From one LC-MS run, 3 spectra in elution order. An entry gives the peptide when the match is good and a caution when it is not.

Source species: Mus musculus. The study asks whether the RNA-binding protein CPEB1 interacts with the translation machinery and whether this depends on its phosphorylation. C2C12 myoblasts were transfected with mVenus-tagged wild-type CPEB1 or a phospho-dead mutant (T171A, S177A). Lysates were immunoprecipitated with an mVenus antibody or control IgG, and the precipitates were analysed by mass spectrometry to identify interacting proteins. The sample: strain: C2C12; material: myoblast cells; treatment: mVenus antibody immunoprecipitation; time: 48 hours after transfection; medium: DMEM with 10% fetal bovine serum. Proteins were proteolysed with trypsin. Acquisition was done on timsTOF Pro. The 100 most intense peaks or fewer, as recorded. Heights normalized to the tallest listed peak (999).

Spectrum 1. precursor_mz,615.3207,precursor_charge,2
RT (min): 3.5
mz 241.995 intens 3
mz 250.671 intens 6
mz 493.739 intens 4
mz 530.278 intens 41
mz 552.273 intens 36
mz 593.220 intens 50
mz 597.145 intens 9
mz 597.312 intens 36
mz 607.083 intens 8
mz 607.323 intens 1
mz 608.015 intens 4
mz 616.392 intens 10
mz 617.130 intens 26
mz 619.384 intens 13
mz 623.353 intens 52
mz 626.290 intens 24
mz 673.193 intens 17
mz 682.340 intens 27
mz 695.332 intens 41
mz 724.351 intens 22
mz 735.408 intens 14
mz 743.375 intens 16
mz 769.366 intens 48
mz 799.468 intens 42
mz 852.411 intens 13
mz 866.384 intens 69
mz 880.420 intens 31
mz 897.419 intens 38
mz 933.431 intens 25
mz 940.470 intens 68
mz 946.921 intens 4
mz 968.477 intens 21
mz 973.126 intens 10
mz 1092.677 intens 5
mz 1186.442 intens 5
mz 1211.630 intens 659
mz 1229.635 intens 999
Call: none found

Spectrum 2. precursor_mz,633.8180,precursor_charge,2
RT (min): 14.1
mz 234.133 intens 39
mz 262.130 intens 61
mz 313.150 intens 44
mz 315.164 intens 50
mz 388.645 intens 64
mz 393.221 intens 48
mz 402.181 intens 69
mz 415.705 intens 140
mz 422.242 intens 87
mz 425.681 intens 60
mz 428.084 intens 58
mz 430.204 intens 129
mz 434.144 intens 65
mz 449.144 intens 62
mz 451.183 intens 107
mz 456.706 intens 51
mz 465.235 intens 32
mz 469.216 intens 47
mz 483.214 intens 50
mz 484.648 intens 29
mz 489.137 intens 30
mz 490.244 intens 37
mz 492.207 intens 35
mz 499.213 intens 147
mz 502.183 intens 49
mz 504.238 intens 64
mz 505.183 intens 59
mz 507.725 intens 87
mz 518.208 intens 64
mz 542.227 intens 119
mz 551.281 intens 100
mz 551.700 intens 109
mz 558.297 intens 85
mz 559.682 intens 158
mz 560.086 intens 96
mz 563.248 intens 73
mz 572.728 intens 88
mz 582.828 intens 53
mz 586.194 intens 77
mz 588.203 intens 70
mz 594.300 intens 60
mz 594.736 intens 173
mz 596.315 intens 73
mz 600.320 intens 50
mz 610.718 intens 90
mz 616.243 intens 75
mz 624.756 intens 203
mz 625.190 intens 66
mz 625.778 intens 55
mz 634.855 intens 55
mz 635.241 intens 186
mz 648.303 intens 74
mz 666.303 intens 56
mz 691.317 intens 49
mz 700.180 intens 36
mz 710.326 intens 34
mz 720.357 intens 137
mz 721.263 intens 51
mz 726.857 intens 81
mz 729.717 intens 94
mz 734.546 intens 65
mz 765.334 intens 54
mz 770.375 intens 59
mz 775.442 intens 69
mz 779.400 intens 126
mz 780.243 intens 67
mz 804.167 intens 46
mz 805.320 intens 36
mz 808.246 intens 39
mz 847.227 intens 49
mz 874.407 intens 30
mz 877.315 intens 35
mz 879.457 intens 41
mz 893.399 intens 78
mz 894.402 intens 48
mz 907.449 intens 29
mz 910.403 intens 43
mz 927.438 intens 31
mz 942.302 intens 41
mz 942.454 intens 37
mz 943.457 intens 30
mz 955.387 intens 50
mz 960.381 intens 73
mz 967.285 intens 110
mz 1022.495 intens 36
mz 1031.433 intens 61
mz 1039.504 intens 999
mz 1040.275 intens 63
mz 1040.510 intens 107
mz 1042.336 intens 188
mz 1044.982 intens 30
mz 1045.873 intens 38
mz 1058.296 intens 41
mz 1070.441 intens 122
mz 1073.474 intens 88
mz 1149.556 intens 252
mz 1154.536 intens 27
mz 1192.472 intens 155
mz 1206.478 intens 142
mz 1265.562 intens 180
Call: VQPYLDEFQK
Est. probability: 90%
Alternatives: none found
Modified residues: none | Error: -6.1 ppm
Assignments: 1039.504 y8; 1149.556 y9-H2O; 779.400 y6; 1040.510 y8+i; 551.281 y4; 422.242 y3; 648.303 y5-H2O; 666.303 y5; 942.454 y7; 1022.495 y8-NH3; 943.457 y7+i

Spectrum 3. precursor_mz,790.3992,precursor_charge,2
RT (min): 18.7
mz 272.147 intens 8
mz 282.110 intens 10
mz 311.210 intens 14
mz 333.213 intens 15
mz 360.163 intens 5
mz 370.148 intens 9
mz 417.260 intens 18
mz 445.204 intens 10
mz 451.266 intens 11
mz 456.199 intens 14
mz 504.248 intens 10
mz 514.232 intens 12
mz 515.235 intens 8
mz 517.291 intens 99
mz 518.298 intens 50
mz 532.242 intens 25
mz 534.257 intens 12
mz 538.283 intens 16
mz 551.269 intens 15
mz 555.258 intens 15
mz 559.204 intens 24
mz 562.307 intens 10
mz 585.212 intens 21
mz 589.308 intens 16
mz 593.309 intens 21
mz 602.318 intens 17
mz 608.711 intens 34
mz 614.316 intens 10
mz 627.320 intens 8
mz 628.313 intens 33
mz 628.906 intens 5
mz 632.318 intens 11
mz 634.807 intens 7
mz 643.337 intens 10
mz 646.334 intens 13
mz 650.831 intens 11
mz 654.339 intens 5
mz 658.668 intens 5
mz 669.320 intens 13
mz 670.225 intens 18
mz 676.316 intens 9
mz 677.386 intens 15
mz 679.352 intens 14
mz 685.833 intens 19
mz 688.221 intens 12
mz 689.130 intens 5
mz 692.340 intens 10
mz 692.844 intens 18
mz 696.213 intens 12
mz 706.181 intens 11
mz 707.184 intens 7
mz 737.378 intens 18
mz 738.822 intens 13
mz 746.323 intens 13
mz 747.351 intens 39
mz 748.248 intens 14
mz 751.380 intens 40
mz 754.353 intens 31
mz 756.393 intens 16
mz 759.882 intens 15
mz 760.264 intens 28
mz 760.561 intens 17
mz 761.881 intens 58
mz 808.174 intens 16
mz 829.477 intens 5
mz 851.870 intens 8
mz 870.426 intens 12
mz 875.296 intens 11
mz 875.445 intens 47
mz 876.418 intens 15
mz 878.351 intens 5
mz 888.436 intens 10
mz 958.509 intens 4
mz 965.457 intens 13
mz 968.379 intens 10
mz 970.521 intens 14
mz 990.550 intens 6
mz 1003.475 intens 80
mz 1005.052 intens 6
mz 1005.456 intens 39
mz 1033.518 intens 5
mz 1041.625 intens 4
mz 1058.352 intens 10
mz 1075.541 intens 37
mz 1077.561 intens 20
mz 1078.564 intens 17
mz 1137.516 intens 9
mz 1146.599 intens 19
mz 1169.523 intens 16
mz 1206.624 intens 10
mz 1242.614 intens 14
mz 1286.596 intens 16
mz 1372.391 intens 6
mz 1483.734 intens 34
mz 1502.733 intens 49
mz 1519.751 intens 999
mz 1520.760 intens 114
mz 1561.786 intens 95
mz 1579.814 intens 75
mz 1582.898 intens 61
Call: unknown